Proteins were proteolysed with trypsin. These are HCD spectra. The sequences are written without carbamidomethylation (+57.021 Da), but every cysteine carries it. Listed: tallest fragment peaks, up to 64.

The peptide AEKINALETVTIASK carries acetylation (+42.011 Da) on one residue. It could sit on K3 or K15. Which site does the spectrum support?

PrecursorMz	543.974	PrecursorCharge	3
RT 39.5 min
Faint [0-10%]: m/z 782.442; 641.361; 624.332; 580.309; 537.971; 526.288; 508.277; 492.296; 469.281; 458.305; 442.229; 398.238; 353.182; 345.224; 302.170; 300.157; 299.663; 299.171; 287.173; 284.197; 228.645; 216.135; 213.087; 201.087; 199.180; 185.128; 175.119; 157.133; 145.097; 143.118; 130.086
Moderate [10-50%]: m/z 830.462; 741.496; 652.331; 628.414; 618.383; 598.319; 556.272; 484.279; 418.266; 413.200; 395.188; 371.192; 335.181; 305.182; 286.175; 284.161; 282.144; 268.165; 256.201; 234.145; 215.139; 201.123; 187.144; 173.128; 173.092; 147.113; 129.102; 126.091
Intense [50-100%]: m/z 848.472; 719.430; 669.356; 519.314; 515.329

Modified at K3: AEK[Acetyl]INALETVTIASK. Fits K3, not K15: y5 at 519.314, b6 at 669.356 and y8 at 848.472.

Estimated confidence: 0.85
Ion assignments:
imm(K(ac)-NH3): 126.091
y1-H2O: 129.102
y1-NH3: 130.086
imm(K(ac)): 143.118
y1: 147.113
internal AL-CO: 157.133
a2: 173.092
internal AL: 185.128
internal TI-CO: 187.144
b2: 201.087
y4-NH3++: 201.123
internal TI: 215.139
y2-H2O: 216.135
y2: 234.145
internal K[Acetyl]I-CO: 256.201
internal TIA-H2O: 268.165
internal EK[Acetyl]-H2O: 282.144
internal TVT-H2O: 284.161
internal K[Acetyl]I: 284.197
internal TIA: 286.175
y3-H2O: 287.173
internal INA: 299.171
b5++: 299.663
internal EK[Acetyl]: 300.157
internal TVT: 302.170
y3: 305.182
b6++: 335.181
b3-H2O: 353.182
b3: 371.192
internal K[Acetyl]IN: 398.238
y4: 418.266
b4: 484.279
y5: 519.314
parent-H2O+++: 537.971
b5-H2O: 580.309
b5: 598.319
y6: 618.383
a6: 641.361
b6-NH3: 652.331
b6: 669.356
y7: 719.430
b7: 782.442
y8-H2O: 830.462
y8: 848.472